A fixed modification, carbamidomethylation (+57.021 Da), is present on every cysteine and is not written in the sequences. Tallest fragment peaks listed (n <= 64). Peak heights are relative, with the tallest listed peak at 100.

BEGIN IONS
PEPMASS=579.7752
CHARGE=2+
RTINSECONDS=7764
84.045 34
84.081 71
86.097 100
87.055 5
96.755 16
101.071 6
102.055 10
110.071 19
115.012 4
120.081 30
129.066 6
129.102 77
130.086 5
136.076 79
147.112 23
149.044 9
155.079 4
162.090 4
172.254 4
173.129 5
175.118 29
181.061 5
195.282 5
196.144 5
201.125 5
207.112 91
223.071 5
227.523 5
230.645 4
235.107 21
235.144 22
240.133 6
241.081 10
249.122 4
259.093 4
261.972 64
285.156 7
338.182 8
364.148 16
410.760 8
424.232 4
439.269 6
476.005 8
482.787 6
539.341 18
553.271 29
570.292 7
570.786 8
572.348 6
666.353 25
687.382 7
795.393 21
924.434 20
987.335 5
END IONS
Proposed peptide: SFEEISQYR, probability 99%
PTMs: none | Molecular formula: C51H75N13O18 | Intensity explained: 54% | Bond coverage: 6 of 8 | Observed mass: 1157.536 Da | Residues the ladder does not order: S1-F2, S6-Q7
Peak labels:
- 86.097: imm L/I
- 207.112: a2
- 136.076: imm Y
- 84.045: imm E-18
- 120.081: imm F
- 553.271: y4
- 175.118: y1
- 666.353: y5
- 795.393: y6
- 235.107: b2
- 924.434: y7
- 364.148: b3
- 241.081: internal-EE-18
- 102.055: imm E
- 338.182: y2
- 101.071: imm Q
- 173.129: internal-IS-28
- 201.125: internal-IS
- 259.093: internal-EE

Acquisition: Biological source: Trichoplax sp. H2. Digestion enzyme: trypsin. Spectra were acquired by HCD fragmentation; the instrument was Q Exactive.